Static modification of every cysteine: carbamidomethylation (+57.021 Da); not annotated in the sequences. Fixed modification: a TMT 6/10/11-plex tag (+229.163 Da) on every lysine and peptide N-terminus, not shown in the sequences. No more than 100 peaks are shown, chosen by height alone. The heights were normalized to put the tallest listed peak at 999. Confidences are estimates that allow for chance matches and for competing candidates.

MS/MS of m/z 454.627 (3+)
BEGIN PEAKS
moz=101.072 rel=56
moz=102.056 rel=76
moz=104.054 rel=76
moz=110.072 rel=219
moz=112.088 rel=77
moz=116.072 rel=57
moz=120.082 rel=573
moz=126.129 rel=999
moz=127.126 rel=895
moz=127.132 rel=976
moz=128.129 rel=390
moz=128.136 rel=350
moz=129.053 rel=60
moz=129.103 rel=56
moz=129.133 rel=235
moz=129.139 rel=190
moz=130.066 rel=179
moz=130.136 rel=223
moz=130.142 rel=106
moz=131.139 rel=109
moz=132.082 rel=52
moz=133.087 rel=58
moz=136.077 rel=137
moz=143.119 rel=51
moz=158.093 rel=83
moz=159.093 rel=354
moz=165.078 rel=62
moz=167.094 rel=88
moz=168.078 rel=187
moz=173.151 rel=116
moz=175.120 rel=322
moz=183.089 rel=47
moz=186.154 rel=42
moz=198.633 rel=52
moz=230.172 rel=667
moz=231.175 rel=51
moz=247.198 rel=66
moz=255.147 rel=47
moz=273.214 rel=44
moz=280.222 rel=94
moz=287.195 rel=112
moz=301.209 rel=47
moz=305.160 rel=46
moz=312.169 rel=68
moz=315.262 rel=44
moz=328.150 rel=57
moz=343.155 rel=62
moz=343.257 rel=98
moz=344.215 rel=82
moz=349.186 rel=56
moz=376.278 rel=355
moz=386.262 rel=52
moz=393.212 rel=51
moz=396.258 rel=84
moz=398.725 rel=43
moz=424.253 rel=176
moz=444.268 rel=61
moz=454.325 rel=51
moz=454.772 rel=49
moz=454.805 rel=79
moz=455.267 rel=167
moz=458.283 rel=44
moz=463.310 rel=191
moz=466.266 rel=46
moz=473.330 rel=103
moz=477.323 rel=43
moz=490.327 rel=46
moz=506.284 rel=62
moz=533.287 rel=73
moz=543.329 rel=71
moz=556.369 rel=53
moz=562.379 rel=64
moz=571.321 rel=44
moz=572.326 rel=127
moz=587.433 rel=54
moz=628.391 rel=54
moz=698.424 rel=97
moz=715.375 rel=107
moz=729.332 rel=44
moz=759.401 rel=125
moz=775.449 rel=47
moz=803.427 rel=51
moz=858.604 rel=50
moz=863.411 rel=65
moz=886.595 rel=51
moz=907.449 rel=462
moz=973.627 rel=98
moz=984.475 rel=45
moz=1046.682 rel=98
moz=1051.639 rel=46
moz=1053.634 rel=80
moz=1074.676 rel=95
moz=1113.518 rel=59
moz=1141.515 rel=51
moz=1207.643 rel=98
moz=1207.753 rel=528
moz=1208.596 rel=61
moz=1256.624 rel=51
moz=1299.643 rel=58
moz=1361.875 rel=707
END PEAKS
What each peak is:
175.12	y1+ +R
775.45	y6+
587.43	b1+ +K
886.60	b3+ +WL
973.63	b4+ +S
1074.68	b5+ +T
158.09	y1-NH3+
858.60	a3+
1046.68	a5+
1361.88	parent+
112.09	imm R-NH3
159.09	imm W
230.17	cleaved tag
126.13	reporter
127.13	reporter
127.13	reporter
128.13	reporter
128.14	reporter
129.13	reporter
129.14	reporter
130.14	reporter
130.14	reporter
131.14	reporter
231.18	cleaved tag isotope
Best match: KWLSTLR
Estimated confidence: probable
Mods: only the fixed ones
Theoretical neutral mass: 1360.8597 Da
Explained intensity: 49%
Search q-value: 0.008
Observed mass: 1360.859 Da

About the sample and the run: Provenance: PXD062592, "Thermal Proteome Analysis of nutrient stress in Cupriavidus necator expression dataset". organism=Cupriavidus necator H16. Sample conditions: strain: H16; material: cells. Digest: trypsin. The peptides were measured on Q Exactive. These are deconvoluted peaks, so an ion of higher charge, the precursor included, can appear at its 1+ m/z.